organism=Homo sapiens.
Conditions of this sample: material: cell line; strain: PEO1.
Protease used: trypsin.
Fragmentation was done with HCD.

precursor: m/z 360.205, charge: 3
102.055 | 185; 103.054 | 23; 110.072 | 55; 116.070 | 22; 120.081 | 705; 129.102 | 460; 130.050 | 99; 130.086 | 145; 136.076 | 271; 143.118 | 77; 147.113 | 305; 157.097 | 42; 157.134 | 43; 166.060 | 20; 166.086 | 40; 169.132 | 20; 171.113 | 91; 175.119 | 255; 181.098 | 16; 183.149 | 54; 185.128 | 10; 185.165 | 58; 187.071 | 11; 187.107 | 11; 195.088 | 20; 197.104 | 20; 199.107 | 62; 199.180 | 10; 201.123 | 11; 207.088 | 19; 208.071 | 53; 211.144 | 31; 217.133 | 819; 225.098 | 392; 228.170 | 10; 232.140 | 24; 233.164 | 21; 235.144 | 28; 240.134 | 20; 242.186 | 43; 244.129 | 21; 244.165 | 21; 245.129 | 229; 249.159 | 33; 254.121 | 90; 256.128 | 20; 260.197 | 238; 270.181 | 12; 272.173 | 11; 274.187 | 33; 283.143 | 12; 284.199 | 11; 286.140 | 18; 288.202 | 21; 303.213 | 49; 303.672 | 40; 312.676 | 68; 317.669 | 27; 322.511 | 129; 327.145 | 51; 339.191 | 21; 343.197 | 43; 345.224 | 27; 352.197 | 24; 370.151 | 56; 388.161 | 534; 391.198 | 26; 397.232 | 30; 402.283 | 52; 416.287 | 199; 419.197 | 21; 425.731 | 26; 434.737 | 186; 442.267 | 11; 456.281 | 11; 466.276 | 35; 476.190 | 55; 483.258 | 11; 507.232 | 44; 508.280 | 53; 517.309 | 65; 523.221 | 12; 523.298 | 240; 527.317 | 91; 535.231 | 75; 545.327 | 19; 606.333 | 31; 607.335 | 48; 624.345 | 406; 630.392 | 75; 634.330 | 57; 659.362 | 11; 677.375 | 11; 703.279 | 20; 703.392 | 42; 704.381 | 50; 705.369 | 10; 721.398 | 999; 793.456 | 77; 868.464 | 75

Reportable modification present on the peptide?
Modifications to report: none.

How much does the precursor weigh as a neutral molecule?
The calculation (m/z − 1.00728) × 3 returns 1077.593 Da.

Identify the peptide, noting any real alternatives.
LPFPTGYKR
Reliability: 0.99

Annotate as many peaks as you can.
| m/z | ion |
|---|---|
| 120.081 | Imm-F |
| 136.076 | Imm-Y |
| 175.119 | y1 |
| 183.149 | a2 |
| 211.144 | b2 |
| 256.128 | int(PTG) |
| 303.213 | y2 |
| 303.672 | y5-H2O++ |
| 312.676 | y5++ |
| 322.511 | y8+++ |
| 352.197 | y6-H2O++ |
| 425.731 | y7-H2O++ |
| 434.737 | y7++ |
| 466.276 | y3 |
| 523.298 | y4 |
| 606.333 | y5-H2O |
| 624.345 | y5 |
| 703.392 | y6-H2O |
| 721.398 | y6 |
| 868.464 | y7 |